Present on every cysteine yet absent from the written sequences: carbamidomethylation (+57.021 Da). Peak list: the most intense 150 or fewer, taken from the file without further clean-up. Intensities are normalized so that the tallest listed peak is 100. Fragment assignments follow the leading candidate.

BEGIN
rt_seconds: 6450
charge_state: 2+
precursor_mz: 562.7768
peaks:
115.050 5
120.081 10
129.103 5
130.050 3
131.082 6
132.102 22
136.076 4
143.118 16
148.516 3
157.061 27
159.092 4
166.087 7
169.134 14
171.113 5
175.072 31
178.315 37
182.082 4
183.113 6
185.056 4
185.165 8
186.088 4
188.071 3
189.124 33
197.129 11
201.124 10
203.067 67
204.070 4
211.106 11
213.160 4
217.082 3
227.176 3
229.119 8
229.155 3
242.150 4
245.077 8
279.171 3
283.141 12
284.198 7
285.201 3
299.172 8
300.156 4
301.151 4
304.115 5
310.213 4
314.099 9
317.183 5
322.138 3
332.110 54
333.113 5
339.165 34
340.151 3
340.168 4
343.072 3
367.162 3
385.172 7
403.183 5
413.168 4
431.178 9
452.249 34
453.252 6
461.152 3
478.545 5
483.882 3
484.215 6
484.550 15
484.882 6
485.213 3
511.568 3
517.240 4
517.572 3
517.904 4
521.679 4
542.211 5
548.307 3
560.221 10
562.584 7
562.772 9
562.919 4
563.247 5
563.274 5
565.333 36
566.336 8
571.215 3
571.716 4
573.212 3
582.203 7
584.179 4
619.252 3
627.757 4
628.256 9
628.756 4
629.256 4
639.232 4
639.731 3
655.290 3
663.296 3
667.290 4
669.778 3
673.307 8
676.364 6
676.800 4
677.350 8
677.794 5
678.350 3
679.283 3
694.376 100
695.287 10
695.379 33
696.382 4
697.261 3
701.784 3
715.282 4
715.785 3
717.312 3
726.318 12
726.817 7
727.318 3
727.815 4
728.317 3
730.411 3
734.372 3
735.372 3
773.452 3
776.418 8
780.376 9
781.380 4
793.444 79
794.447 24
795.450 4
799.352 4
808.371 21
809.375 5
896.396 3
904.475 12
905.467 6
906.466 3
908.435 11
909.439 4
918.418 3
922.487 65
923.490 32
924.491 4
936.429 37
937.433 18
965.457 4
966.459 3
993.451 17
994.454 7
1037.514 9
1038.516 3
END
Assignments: no ion series assigned
Candidates, best first: no reliable match
Observed mass: 1123.539 Da

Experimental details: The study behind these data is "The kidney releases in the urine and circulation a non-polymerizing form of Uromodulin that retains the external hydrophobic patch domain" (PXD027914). Organism: Homo sapiens. The sample: method: Orbitrap Fusion Lumos, chymotrypsin digest, EThcD. For digestion, chymotrypsin was used. Tandem mass spectra were obtained by HCD.